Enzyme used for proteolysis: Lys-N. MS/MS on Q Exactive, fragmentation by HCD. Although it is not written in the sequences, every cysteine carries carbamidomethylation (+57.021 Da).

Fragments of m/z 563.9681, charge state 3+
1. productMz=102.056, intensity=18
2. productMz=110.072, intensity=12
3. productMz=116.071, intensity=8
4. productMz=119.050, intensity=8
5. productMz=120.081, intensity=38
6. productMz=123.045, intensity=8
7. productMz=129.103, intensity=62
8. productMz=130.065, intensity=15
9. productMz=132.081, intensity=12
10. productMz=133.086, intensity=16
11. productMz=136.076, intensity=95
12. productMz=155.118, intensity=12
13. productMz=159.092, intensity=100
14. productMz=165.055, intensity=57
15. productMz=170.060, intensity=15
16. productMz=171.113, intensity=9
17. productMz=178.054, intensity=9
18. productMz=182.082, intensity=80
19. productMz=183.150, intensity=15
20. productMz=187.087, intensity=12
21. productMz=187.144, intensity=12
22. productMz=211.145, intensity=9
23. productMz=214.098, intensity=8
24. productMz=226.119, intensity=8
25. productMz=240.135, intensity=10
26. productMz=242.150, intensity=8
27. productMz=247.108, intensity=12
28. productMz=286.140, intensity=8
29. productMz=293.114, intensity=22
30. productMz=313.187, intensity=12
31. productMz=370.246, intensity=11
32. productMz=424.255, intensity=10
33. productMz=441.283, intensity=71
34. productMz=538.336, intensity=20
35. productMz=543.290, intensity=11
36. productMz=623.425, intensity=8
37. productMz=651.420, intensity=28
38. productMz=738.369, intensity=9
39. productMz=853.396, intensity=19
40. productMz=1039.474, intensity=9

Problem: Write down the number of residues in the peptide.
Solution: The peptide is 14 residues long.

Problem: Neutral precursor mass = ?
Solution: The value is 1688.882 Da, the product of (m/z − 1.00728) and 3.

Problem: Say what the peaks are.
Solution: y1 = 182.082, y6 = 738.369, y7 = 853.396, y8 = 1039.474, b3 = 370.246, b4 = 441.283, b5 = 538.336, b6 = 651.420, y2-H2O = 293.114, b2-NH3 = 240.135, b4-NH3 = 424.255, a6 = 623.425, internal-LG = 171.113, internal-PI-CO = 183.150, internal-PI = 211.145, internal-QL = 242.150, internal-QLA = 313.187, internal-IWDK = 543.290, immonium E = 102.056, immonium Y = 136.076, immonium W = 159.092

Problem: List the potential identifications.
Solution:
1. KQLAPIWDKLGEEY 0.99

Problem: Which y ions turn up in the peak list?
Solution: y1, y6, y7 and y8.

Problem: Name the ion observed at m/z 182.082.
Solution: m/z 182.082 corresponds to y1, i.e. the last residue (Y), charge 1+.